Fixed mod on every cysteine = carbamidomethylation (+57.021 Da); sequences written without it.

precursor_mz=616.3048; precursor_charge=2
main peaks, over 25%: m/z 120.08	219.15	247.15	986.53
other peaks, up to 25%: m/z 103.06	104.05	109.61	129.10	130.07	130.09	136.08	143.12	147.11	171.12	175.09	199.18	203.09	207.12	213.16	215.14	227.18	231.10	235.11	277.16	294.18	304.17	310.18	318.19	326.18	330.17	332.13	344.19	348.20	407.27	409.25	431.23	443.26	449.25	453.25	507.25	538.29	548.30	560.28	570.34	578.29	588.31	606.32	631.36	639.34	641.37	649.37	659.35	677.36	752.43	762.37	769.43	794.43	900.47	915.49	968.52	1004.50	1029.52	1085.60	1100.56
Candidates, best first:
- MAEMQAYLFK (confidence 99%)
Modified residues: none
Formula: C56H86N12O15S2
Calculated monoisotopic mass: 1230.5777 Da
Backbone bonds with an ion: 9 of 9
Source protein: EAL domain-containing protein (CKN69_05685, A0A7Z8CYS3)
Taxon: Carnobacterium divergens
Neutral mass: 1230.595 Da
Ion assignments: 147.11 [y1], 294.18 [y2], 407.27 [y3], 570.34 [y4], 641.37 [y5], 769.43 [y6], 900.47 [y7], 1029.52 [y8], 1100.56 [y9], 203.09 [b2], 332.13 [b3], 129.10 [y1-18], 130.09 [y1-17], 277.16 [y2-17], 175.09 [a2], 348.20 [AYL internal], 104.05 [Imm-M], 120.08 [Imm-F], 136.08 [Imm-Y]
Looks chimeric with: FVAYLTEVYK (2+), giving 247.15 [b2], 310.18 [y2], 318.19 [b3], 409.25 [y3], 538.29 [y4], 639.34 [y5], 752.43 [y6], 915.49 [y7], 986.53 [y8], 1085.60 [y9]

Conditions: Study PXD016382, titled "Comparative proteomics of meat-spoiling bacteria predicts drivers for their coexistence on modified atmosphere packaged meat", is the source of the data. The sample: material: bacterial cells; medium: meat simulation medium; time: exponential growth phase. Proteins were subjected to digestion with trypsin. Which instrument and fragmentation? Q Exactive HF-X and HCD.